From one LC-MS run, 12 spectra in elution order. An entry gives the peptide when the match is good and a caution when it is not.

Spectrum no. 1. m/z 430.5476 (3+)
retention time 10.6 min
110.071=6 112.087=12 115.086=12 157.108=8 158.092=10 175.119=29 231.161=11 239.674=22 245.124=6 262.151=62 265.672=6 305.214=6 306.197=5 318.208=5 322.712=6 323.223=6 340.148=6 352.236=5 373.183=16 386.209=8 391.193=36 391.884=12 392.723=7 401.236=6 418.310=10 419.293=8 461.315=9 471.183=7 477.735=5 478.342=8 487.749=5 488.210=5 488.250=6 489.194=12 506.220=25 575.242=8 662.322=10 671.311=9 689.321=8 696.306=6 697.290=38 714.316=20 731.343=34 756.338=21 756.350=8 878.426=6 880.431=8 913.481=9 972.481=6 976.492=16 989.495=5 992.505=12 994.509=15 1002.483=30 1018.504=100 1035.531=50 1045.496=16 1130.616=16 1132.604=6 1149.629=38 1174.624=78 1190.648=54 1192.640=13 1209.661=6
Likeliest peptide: [TMTpro]-RS[Phospho]RDESR (firm, 99%)
Modifications: a TMTpro tag on the N-terminus and phosphorylation on S2
Cleavages seen: 6 of 6
Residues the ladder does not order: none
Matched peaks: [(175.119, "y1 +R"), (262.151, "y2 +S"), (391.193, "y3 +E"), (506.220, "y4 +D"), (662.322, "y5 +R"), (461.315, "b1 +[TMTpro]-R"), (231.161, "b1^2"), (157.108, "y1-18"), (158.092, "y1-17"), (245.124, "y2-17"), (373.183, "y3-18"), (488.210, "y4-18"), (489.194, "y4-17"), (731.343, "y6-98"), (265.672, "b2-98^2"), (401.236, "b4-98^2"), (112.087, "immonium R-17"), (305.214, "cleaved tag")]

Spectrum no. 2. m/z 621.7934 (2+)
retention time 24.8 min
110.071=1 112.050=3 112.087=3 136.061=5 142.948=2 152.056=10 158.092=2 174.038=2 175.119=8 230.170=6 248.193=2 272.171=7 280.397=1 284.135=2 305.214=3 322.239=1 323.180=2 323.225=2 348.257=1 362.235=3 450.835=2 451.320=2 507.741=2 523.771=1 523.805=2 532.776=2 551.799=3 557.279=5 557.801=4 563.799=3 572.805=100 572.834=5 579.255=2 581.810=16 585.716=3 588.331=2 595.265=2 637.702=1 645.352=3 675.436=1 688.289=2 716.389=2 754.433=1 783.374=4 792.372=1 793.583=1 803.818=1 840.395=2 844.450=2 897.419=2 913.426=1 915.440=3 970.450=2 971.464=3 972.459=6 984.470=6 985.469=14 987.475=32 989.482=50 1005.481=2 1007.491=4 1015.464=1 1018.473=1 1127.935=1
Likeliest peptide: [TMTpro]-GPEGAQGS[Phospho]R (firm, 99%)
Modifications: a TMTpro tag on the N-terminus and phosphorylation on S8
Cleavages seen: 6 of 8
Residues the ladder does not order: P2-E3, G7-S8
Matched peaks: [(175.119, "y1 +R"), (362.235, "b1 +[TMTpro]-G"), (588.331, "b3 +PE"), (645.352, "b4 +G"), (716.389, "b5 +A"), (844.450, "b6 +Q"), (158.092, "y1-17"), (557.279, "y6-98"), (783.374, "y8-98"), (572.805, "precursor-98^2"), (112.087, "immonium R-17"), (305.214, "cleaved tag")]

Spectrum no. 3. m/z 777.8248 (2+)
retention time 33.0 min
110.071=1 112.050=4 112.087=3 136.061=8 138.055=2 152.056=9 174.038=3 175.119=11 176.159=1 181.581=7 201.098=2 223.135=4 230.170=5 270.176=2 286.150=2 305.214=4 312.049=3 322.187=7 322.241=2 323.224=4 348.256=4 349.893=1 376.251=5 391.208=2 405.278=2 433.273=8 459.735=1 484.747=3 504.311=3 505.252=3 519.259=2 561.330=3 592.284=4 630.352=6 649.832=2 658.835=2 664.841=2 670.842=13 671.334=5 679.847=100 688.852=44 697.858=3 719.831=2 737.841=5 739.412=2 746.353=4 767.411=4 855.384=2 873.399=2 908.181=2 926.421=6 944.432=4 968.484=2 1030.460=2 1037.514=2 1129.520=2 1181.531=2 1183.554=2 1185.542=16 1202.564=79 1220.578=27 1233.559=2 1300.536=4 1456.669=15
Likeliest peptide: [TMTpro]-QAGS[Phospho]HSNS[Phospho]FR (good, 90%)
Modifications: a TMTpro tag on the N-terminus, phosphorylation on S4 and phosphorylation on S8
Cleavages seen: 5 of 9
Residues the ladder does not order: S4-S8
Matched peaks: [(175.119, "y1 +R"), (322.187, "y2 +F"), (433.273, "b1 +[TMTpro]-Q"), (504.311, "b2 +A"), (561.330, "b3 +G"), (391.208, "y3-98"), (505.252, "y4-98"), (592.284, "y5-98"), (630.352, "b4-98"), (767.411, "b5-98"), (968.484, "b7-98"), (484.747, "b7-98^2"), (405.278, "a1"), (110.071, "immonium H"), (112.087, "immonium R-17"), (305.214, "cleaved tag")]

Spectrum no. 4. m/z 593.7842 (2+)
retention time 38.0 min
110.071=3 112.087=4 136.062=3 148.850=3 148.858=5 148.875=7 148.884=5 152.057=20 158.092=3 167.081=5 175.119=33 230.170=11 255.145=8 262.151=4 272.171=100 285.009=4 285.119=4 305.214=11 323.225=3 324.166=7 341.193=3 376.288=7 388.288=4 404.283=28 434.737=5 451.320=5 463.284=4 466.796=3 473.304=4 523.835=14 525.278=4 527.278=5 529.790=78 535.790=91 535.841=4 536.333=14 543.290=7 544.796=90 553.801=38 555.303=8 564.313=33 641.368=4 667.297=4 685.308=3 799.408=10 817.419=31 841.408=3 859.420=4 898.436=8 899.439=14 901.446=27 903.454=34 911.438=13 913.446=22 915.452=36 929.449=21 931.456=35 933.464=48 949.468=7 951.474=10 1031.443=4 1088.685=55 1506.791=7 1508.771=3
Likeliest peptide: [TMTpro]-VC[Carbamidomethyl]PSS[Phospho]PR (good, 95%)
Modifications: a TMTpro tag on the N-terminus, carbamidomethylation on C2 and phosphorylation on S5
Cleavages seen: 4 of 6
Residues the ladder does not order: P3-S5
Matched peaks: [(175.119, "y1 +R"), (272.171, "y2 +P"), (404.283, "b1 +[TMTpro]-V"), (564.313, "b2 +C[Carbamidomethyl]"), (158.092, "y1-17"), (255.145, "y2-17"), (341.193, "y3-98"), (525.278, "y5-98"), (685.308, "y6-98"), (817.419, "b5-98"), (376.288, "a1"), (544.796, "precursor-98^2"), (112.087, "immonium R-17"), (305.214, "cleaved tag")]

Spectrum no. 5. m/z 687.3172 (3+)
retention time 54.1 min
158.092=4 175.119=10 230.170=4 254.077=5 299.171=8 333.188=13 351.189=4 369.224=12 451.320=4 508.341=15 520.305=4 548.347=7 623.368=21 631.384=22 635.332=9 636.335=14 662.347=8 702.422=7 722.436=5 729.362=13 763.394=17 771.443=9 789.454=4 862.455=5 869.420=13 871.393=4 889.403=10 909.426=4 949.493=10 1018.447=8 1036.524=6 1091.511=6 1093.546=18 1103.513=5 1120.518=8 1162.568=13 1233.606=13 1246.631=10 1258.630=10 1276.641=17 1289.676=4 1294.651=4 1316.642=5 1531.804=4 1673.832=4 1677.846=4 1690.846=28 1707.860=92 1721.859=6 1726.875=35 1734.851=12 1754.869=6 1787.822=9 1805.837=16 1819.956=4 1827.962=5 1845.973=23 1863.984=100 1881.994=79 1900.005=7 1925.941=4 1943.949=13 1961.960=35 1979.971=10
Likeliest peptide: [TMTpro]-SRT[Phospho]AS[Phospho]GSSVTSLEGTR (fair, 75%) / [TMTpro]-S[Phospho]RTAS[Phospho]GSSVTSLEGTR (speculative, 20%)
Matched peaks for the leading candidate: [(175.119, "y1 +R"), (333.188, "y3 +GT"), (662.347, "y6 +SLE"), (763.394, "y7 +T"), (862.455, "y8 +V"), (949.493, "y9 +S"), (1036.524, "y10 +S"), (1093.546, "y11 +G"), (548.347, "b2 +[TMTpro]-SR"), (729.362, "b3 +T[Phospho]"), (158.092, "y1-17"), (1162.568, "y12-98"), (1233.606, "y13-98"), (631.384, "b3-98"), (702.422, "b4-98"), (869.420, "b5-98")]

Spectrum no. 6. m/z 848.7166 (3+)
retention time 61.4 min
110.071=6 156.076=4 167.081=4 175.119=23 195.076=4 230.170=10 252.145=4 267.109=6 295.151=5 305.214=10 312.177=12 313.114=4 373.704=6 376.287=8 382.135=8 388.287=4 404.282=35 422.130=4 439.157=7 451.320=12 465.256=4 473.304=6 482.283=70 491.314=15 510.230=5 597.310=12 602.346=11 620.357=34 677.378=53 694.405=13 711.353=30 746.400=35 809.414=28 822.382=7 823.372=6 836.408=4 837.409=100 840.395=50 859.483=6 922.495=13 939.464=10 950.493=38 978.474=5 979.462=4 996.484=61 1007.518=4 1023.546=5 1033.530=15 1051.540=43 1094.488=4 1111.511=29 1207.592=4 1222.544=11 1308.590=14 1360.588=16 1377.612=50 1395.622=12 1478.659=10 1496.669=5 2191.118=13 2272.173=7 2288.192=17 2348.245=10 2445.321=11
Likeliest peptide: [TMTpro]-VSEGC[Carbamidomethyl]LTSS[Phospho]QDGVENDGLHR (good, 95%)
Modifications: a TMTpro tag on the N-terminus, carbamidomethylation on C5 and phosphorylation on S9
Cleavages seen: 16 of 19
Residues the ladder does not order: S8-Q10, G17-L18
Matched peaks: [(175.119, "y1 +R"), (312.177, "y2 +H"), (482.283, "y4 +GL"), (597.310, "y5 +D"), (711.353, "y6 +N"), (840.395, "y7 +E"), (939.464, "y8 +V"), (996.484, "y9 +G"), (1111.511, "y10 +D"), (404.282, "b1 +[TMTpro]-V"), (491.314, "b2 +S"), (620.357, "b3 +E"), (677.378, "b4 +G"), (837.409, "b5 +C[Carbamidomethyl]"), (950.493, "b6 +L"), (1051.540, "b7 +T"), (295.151, "y2-17"), (465.256, "y4-17"), (822.382, "y7-18"), (823.372, "y7-17"), (978.474, "y9-18"), (979.462, "y9-17"), (1094.488, "y10-17"), (1222.544, "y11-17"), (1308.590, "y12-98"), (1395.622, "y13-98"), (1496.669, "y14-98"), (473.304, "b2-18"), (602.346, "b3-18"), (1033.530, "b7-18"), (1207.592, "b9-98"), (376.287, "a1"), (809.414, "a5"), (922.495, "a6"), (1023.546, "a7"), (110.071, "immonium H"), (305.214, "cleaved tag")]

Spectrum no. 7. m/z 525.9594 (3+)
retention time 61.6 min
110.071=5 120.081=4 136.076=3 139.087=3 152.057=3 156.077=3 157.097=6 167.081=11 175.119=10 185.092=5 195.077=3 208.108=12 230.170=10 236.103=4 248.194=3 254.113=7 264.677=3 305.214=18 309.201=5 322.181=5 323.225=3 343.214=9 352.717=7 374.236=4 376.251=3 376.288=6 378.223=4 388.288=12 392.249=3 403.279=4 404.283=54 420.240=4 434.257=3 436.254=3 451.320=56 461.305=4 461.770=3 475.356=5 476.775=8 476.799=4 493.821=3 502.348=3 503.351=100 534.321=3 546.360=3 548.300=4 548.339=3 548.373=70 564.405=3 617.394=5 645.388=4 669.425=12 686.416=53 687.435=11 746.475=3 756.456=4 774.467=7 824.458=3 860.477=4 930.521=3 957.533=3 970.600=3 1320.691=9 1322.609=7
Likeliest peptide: [TMTpro]-VVPSSSS[Phospho]PK[TMTpro] (firm, 98%)
Modifications: a TMTpro tag on the N-terminus, phosphorylation on S7 and a TMTpro tag on K9
Cleavages seen: 6 of 8
Residues the ladder does not order: P3-S4, S6-S7
Matched peaks: [(451.320, "y1 +K[TMTpro]"), (548.373, "y2 +P"), (404.283, "b1 +[TMTpro]-V"), (503.351, "b2 +V"), (687.435, "b4 +PS"), (774.467, "b5 +S"), (617.394, "y3-98"), (309.201, "y3-98^2"), (352.717, "y4-98^2"), (669.425, "b4-18"), (756.456, "b5-18"), (930.521, "b7-98"), (376.288, "a1"), (475.356, "a2"), (746.475, "a5"), (157.097, "int(PS-28)"), (167.081, "int(PS-18)"), (185.092, "int(PS)"), (305.214, "cleaved tag")]

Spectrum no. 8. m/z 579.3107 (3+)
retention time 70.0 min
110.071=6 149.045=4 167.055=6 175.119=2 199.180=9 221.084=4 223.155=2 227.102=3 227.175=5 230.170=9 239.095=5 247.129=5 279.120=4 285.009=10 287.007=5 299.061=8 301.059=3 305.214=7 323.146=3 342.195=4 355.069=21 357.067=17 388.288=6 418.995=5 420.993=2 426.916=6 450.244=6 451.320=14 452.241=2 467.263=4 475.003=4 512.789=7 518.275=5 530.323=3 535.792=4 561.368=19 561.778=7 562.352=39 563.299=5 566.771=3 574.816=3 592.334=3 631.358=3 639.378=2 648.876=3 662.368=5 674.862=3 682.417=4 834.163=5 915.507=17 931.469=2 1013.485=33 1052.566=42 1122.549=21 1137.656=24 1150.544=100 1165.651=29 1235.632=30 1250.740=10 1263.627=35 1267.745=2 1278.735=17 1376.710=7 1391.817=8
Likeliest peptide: [TMTpro]-RRS[Phospho]NDHLILID (firm, 98%)
Modifications: a TMTpro tag on the N-terminus and phosphorylation on S3
Cleavages seen: 5 of 10
Residues the ladder does not order: R1-D5, I10-D11
Matched peaks: [(247.129, "y2 +ID"), (1013.485, "b5"), (1150.544, "b6 +H"), (1263.627, "b7 +L"), (1376.710, "b8 +I"), (915.507, "b5-98"), (1052.566, "b6-98"), (566.771, "b6-18^2"), (1165.651, "b7-98"), (1278.735, "b8-98"), (1391.817, "b9-98"), (1122.549, "a6"), (1235.632, "a7"), (199.180, "int(LI-28)"), (227.175, "int(LI)"), (110.071, "immonium H"), (305.214, "cleaved tag")]

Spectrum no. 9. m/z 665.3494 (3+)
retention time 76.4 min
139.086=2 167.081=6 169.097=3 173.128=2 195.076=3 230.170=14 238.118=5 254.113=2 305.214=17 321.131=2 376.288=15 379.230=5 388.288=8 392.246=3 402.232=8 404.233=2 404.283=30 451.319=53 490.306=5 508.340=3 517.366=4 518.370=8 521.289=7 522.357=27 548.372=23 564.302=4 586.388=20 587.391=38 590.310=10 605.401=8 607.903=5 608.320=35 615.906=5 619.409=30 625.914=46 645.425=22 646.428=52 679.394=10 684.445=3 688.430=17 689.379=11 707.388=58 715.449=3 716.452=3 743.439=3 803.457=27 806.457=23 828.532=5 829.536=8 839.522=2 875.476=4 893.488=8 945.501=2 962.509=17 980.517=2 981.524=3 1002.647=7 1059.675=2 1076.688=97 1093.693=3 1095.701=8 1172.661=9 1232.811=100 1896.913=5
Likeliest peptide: [TMTpro]-SESVVSSLDS[Phospho]PAK[TMTpro] (firm, 99%)
Modifications: a TMTpro tag on the N-terminus, phosphorylation on S10 and a TMTpro tag on K13
Cleavages seen: 10 of 12
Residues the ladder does not order: L8-S10
Matched peaks: [(451.319, "y1 +K[TMTpro]"), (522.357, "y2 +A"), (619.409, "y3 +P"), (392.246, "b1 +[TMTpro]-S"), (521.289, "b2 +E"), (608.320, "b3 +S"), (707.388, "b4 +V"), (806.457, "b5 +V"), (893.488, "b6 +S"), (980.517, "b7 +S"), (688.430, "y4-98"), (803.457, "y5-98"), (402.232, "y5-98^2"), (590.310, "b3-18"), (689.379, "b4-18"), (875.476, "b6-18"), (962.509, "b7-18"), (679.394, "a4"), (305.214, "cleaved tag"), (981.524, "b7+i")]

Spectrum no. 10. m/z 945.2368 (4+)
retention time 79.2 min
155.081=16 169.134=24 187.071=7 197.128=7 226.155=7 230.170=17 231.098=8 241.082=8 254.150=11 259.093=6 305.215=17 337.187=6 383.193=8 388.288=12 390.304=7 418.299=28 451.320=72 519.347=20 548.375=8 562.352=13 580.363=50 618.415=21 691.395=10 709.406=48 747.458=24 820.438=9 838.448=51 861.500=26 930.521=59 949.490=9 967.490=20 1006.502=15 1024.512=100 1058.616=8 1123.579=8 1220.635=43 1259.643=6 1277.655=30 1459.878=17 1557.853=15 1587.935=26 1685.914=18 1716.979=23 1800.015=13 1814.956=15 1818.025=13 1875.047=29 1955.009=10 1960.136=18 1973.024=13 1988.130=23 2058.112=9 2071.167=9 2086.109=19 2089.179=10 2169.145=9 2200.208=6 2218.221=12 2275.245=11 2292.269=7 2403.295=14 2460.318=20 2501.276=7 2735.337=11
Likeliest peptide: [TMTpro]-LTVENS[Phospho]PK[TMTpro]QETGITEGQGPVGEEEEK[TMTpro] (firm, 99%)
Modifications: a TMTpro tag on the N-terminus, phosphorylation on S6, a TMTpro tag on K8 and a TMTpro tag on K26
Cleavages seen: 19 of 25
Residues the ladder does not order: S6-K8, T11-G12, T14-Q17
Matched peaks: [(451.320, "y1 +K[TMTpro]"), (580.363, "y2 +E"), (709.406, "y3 +E"), (838.448, "y4 +E"), (967.490, "y5 +E"), (1024.512, "y6 +G"), (1123.579, "y7 +V"), (1220.635, "y8 +P"), (1277.655, "y9 +G"), (418.299, "b1 +[TMTpro]-L"), (519.347, "b2 +T"), (618.415, "b3 +V"), (747.458, "b4 +E"), (861.500, "b5 +N"), (1557.853, "b8 +S[Phospho]PK[TMTpro]"), (1685.914, "b9 +Q"), (1814.956, "b10 +E"), (1973.024, "b12 +TG"), (2086.109, "b13 +I"), (2501.276, "b17"), (562.352, "y2-18"), (691.395, "y3-18"), (820.438, "y4-18"), (1006.502, "y6-18"), (1259.643, "y9-18"), (930.521, "b6-98"), (1459.878, "b8-98"), (1587.935, "b9-98"), (1716.979, "b10-98"), (1818.025, "b11-98"), (1875.047, "b12-98"), (1955.009, "b12-18"), (1988.130, "b13-98"), (2089.179, "b14-98"), (2169.145, "b14-18"), (2218.221, "b15-98"), (2275.245, "b16-98"), (2403.295, "b17-98"), (2460.318, "b18-98"), (390.304, "a1"), (2058.112, "a13"), (155.081, "int(GP)"), (169.134, "int(PV-28)"), (187.071, "int(EG)"), (197.128, "int(PV)"), (231.098, "int(ET)"), (241.082, "int(EE-18)"), (254.150, "int(GPV)"), (259.093, "int(EE)"), (383.193, "int(PVGE)"), (305.215, "cleaved tag")]

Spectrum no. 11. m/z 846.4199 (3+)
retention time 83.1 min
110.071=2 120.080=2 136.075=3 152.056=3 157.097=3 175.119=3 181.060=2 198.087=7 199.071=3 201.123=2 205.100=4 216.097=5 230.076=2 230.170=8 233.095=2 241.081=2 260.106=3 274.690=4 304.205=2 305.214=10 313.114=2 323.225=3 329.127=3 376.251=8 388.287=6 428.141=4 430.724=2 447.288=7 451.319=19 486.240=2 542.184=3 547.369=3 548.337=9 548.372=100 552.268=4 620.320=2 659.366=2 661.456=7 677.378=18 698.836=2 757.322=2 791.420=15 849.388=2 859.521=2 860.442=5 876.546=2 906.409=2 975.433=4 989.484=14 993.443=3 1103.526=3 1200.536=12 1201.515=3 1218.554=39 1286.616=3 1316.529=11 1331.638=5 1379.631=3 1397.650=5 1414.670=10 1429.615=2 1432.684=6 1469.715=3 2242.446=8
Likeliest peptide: [TMTpro]-AATENS[Phospho]ENDITMQSLPK[TMTpro] (firm, 99%)
Modifications: a TMTpro tag on the N-terminus, phosphorylation on S6 and a TMTpro tag on K17
Cleavages seen: 12 of 16
Residues the ladder does not order: S6-N8, T11-M12, Q13-S14
Matched peaks: [(451.319, "y1 +K[TMTpro]"), (548.372, "y2 +P"), (274.690, "y2^2"), (661.456, "y3 +L"), (876.546, "y5 +QS"), (376.251, "b1 +[TMTpro]-A"), (447.288, "b2 +A"), (548.337, "b3 +T"), (677.378, "b4 +E"), (791.420, "b5 +N"), (1201.515, "b8 +S[Phospho]EN"), (1316.529, "b9 +D"), (1429.615, "b10 +I"), (859.521, "y5-17"), (659.366, "b4-18"), (860.442, "b6-98"), (989.484, "b7-98"), (1103.526, "b8-98"), (1218.554, "b9-98"), (1331.638, "b10-98"), (1432.684, "b11-98"), (198.087, "int(QS-18)"), (201.123, "int(SL)"), (205.100, "int(TM-28)"), (216.097, "int(QS)"), (230.076, "int(ND)"), (233.095, "int(TM)"), (260.106, "int(MQ)"), (305.214, "cleaved tag")]

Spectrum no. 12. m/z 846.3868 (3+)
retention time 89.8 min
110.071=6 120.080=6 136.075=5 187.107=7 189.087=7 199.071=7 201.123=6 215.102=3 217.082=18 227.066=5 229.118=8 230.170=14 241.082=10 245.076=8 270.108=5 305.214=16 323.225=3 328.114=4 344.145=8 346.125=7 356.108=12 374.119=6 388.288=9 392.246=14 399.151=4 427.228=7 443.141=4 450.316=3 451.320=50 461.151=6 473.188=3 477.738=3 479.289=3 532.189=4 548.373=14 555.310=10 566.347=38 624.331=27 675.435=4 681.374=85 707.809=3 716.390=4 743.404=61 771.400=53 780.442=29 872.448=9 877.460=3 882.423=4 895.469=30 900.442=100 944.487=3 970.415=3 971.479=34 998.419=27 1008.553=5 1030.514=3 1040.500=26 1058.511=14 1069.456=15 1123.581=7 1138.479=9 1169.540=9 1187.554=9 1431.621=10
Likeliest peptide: [TMTpro]-SYS[Phospho]FEASEEDLDVDDK[TMTpro] (firm, 99%)
Modifications: a TMTpro tag on the N-terminus, phosphorylation on S3 and a TMTpro tag on K16
Cleavages seen: 11 of 15
Residues the ladder does not order: S3-E5, S7-E9
Matched peaks: [(451.320, "y1 +K[TMTpro]"), (566.347, "y2 +D"), (681.374, "y3 +D"), (780.442, "y4 +V"), (895.469, "y5 +D"), (1008.553, "y6 +L"), (1123.581, "y7 +D"), (392.246, "b1 +[TMTpro]-S"), (555.310, "b2 +Y"), (998.419, "b5 +S[Phospho]FE"), (1069.456, "b6 +A"), (877.460, "y5-18"), (624.331, "b3-98"), (771.400, "b4-98"), (900.442, "b5-98"), (971.479, "b6-98"), (1058.511, "b7-98"), (1138.479, "b7-18"), (1187.554, "b8-98"), (1431.621, "b10-98"), (187.107, "int(DV-28)"), (189.087, "int(SE-28)"), (199.071, "int(SE-18)"), (201.123, "int(DL-28)"), (215.102, "int(DV)"), (217.082, "int(SE)"), (227.066, "int(ED-18)"), (229.118, "int(DL)"), (245.076, "int(ED)"), (328.114, "int(SEE-18)"), (344.145, "int(DLD)"), (346.125, "int(SEE)"), (356.108, "int(EED-18)"), (374.119, "int(EED)"), (461.151, "int(SEED)"), (473.188, "int(EDLD)"), (120.080, "immonium F"), (136.075, "immonium Y"), (305.214, "cleaved tag")]

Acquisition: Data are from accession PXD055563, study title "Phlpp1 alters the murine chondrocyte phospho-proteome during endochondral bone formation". Species: Mus musculus. Sample details: material: chondrocytes; extract: phosphopeptide enriched (Fe-NTA); fraction: 05. Digestion was done with trypsin. Spectra from Orbitrap Fusion Lumos.